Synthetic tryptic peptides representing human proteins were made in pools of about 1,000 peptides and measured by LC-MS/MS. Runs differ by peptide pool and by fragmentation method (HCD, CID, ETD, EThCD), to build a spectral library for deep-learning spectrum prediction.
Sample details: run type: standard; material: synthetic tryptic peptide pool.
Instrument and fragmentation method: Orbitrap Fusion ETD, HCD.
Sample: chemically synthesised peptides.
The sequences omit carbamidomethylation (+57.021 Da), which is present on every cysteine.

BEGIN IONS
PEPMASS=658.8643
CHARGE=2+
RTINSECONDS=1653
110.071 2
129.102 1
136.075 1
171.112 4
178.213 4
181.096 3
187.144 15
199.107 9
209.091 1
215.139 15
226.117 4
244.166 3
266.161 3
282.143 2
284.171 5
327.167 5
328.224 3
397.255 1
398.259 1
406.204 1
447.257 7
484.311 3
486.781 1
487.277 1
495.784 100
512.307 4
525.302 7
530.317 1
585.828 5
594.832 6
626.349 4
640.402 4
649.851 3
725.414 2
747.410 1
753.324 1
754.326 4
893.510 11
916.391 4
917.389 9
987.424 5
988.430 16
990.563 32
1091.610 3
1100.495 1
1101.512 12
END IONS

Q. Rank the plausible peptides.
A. GAPTPPAVTPPSPK - 99%

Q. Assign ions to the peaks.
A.
  495.784 y10++
  990.563 y10+
  893.510 y9+
  199.107 int PT
  525.302 y5+
  447.257 y9++
  594.832 y12++
  327.167 b4+
  585.828 y12-H2O++
  171.112 int AV
  226.117 b3+
  626.349 y6+
  181.096 int PT-H2O
  649.851 prec-H2O++
  1091.610 y11+
  244.166 y2+
  282.143 int PPS
  725.414 y7+
  486.781 y10-H2O++
  129.102 y1-H2O+
  406.204 b5-H2O+
  487.277 y10-NH3++

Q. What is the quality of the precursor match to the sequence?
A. Calculated m/z: 658.8641; error: +0.3 ppm.

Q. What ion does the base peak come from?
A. Ion y10++ is the peak at m/z 495.784: the last 10 residues (PPAVTPPSPK), charge 2+.

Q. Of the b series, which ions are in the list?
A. b3 and b4.

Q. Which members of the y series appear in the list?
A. y2, y5, y6, y7, y9, y10, y11 and y12.